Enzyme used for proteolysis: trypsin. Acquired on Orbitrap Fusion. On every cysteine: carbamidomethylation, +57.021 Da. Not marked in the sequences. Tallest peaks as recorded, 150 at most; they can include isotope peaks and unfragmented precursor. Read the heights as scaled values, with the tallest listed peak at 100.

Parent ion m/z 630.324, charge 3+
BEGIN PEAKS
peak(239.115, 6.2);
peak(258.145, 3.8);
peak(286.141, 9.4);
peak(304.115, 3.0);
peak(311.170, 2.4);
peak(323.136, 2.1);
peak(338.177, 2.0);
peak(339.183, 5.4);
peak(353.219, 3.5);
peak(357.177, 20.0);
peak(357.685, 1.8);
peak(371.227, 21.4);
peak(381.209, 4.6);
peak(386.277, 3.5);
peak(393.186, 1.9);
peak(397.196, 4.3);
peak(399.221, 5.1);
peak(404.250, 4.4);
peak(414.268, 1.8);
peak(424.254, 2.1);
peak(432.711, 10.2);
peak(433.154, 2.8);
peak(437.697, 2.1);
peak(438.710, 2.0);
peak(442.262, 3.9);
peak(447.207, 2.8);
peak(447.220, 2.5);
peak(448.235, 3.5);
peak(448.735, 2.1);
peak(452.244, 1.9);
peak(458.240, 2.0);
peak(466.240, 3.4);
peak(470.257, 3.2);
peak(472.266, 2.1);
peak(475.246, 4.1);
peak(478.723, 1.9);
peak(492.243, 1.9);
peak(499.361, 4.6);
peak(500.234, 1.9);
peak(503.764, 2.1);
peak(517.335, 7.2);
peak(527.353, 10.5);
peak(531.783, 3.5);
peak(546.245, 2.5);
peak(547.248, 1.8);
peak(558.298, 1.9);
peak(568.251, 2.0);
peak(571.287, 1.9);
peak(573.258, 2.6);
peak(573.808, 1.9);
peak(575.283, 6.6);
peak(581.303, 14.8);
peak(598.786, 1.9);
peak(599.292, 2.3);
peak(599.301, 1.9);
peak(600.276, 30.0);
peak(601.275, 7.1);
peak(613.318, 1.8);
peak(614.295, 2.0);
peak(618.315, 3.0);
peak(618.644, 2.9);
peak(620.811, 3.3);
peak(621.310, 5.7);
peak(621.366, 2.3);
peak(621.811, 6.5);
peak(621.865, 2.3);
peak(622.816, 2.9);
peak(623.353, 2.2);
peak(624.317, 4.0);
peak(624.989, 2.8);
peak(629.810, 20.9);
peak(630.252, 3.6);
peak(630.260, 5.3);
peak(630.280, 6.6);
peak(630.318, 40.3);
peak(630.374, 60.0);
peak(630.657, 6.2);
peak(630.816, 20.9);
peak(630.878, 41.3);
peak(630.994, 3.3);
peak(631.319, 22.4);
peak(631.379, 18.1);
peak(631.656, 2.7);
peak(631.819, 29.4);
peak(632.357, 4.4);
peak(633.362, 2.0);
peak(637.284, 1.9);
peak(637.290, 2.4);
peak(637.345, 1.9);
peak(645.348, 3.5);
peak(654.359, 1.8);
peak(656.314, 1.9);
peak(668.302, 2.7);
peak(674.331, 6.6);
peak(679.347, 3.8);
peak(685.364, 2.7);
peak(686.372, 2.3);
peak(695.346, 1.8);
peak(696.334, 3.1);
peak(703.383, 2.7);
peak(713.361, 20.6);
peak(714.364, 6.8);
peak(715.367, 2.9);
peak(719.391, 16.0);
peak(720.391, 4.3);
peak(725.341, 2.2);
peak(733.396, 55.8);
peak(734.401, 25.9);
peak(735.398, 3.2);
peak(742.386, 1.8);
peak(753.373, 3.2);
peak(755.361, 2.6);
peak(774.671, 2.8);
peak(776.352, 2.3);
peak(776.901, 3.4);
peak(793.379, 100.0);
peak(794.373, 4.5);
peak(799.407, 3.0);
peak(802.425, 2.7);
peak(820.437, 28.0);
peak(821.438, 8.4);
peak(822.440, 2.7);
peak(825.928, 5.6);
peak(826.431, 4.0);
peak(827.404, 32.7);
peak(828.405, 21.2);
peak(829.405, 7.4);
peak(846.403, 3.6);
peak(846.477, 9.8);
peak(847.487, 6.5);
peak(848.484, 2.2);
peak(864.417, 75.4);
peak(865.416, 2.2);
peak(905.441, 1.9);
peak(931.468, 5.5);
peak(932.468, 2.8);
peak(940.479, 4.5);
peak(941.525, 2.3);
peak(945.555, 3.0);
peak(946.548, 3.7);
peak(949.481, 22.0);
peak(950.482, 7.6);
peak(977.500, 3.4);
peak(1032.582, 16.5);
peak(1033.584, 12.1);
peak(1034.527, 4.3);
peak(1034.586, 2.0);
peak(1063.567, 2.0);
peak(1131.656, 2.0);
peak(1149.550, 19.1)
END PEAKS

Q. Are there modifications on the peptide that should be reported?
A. No, none.

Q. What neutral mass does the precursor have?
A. Using (m/z − 1.00728) × 3, the mass is 1887.950 Da.

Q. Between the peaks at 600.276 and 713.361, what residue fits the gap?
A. The two peaks differ by 113.085; this matches leucine or isoleucine (L/I), residue mass 113.084.

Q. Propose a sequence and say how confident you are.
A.
#1 THVFDLNIETSDIKEK (0.99)

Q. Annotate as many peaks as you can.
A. 827.40 -> b7, 600.28 -> b5, 820.44 -> y7, 949.48 -> y8, 371.23 -> internal IKE, 828.41 -> b7 M+1, 713.36 -> b6, 357.18 -> b6++, 719.39 -> y6, 821.44 -> y7 M+1, 950.48 -> y8 M+1, 829.41 -> b7 M+2, 517.34 -> y4, 601.28 -> b5 M+1, 714.36 -> b6 M+1, 239.12 -> b2, 825.93 -> y14++, 931.47 -> y8-H2O, 940.48 -> b8, 632.36 -> y5, 404.25 -> y3, 720.39 -> y6 M+1, 475.25 -> y8++, 624.32 -> prec-H2O+++, 826.43 -> y14++ M+1, 258.15 -> y2-H2O, 645.35 -> y11++, 353.22 -> internal IKE-H2O, 531.78 -> y9++, 466.24 -> y8-H2O++, 470.26 -> internal LNIE, 304.12 -> internal TSD, 799.41 -> a7, 715.37 -> b6 M+2, 433.15 -> internal ETSD, 932.47 -> y8-H2O M+1, 685.36 -> a6, 822.44 -> y7 M+2, 802.43 -> y7-H2O, 686.37 -> a6 M+1, 338.18 -> b3, 633.36 -> y5 M+1, 695.35 -> b6-H2O

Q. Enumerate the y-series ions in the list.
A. y3, y4, y5, y6, y7, y8, y9, y11 and y14.

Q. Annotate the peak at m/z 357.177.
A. The ion b6++ accounts for m/z 357.177: the first 6 residues (THVFDL), charge 2+.

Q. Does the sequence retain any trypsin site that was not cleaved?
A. 1 in total, after K14.